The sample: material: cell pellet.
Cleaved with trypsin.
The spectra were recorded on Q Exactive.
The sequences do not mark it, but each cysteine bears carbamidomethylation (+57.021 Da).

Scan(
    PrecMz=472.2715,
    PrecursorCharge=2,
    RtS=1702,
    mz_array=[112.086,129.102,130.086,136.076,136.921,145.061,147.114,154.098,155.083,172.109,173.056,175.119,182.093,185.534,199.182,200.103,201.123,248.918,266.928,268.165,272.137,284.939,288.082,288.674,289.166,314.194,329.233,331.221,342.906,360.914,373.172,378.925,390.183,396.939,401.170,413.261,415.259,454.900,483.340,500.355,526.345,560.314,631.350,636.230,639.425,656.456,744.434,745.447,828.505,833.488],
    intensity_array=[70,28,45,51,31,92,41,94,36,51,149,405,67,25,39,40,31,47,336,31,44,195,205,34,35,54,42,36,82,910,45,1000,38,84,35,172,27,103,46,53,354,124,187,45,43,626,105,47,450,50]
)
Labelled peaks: 175.119 [y1], 331.221 [y2], 656.456 [y5], 828.505 [y7], 173.056 [b2], 288.082 [b3], 401.170 [b4], 314.194 [y2-NH3], 413.261 [y3-NH3], 526.345 [y4-NH3], 639.425 [y5-NH3], 145.061 [a2], 373.172 [a4], 112.086 [imm(R-NH3)]
Matches:
#1 DGDILVRR: 0.98
PTMs: none; Chemical formula: C39H70N14O13; Monoisotopic mass: 942.5247 Da; Precursor error: +4.0 ppm; Explained intensity: 39%; From protein: ABC transporter substrate-binding protein (HMPREF9195_00521, A0AA87NSU5); Location: 188-195; Order taken from the database: L5-V6